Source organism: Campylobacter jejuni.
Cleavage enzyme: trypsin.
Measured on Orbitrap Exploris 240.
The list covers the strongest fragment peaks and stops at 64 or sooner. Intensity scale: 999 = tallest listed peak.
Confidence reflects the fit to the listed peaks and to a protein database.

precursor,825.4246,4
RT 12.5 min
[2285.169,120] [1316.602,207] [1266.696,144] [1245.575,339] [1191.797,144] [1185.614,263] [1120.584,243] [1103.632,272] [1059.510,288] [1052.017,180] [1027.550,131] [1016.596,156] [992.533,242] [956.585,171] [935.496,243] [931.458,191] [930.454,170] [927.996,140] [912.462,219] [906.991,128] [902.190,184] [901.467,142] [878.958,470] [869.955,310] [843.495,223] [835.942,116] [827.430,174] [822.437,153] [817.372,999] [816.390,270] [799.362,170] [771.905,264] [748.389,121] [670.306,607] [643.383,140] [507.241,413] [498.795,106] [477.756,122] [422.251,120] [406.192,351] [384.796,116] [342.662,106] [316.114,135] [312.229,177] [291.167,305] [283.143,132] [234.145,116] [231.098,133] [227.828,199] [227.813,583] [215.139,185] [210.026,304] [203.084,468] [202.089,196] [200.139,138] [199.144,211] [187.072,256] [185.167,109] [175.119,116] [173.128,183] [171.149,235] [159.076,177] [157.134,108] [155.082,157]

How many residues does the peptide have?
Residue count: 31.

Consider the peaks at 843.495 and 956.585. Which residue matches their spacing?
The peaks are 113.090 apart, matching leucine or isoleucine (L/I) with residue mass 113.084.

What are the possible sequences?
1. KDKATVTVIEDQGNLGSLLAGEEIFYTN(+0.98)GSK: confident

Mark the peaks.
159.08  int. GE-CO
187.07  int. GE
200.14  int. KA
234.15  y2
291.17  y3
316.11  int. GEE
406.19  y4
422.25  b8^2
507.24  y5
643.38  b6
670.31  y6
799.36  y7-H2O
817.37  y7
843.50  b8
869.96  b17-H2O^2
878.96  b17^2
912.46  y8-H2O
930.45  y8
931.46  y8+i
935.50  b18^2
956.59  b9
1027.55  b20^2
1059.51  y9
1120.58  b22^2
1245.58  y11
1316.60  y12

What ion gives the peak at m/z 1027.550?
The peak at m/z 1027.550 belongs to b20^2, i.e. the first 20 residues (KDKATVTVIEDQGNLGSLLA), charge 2+.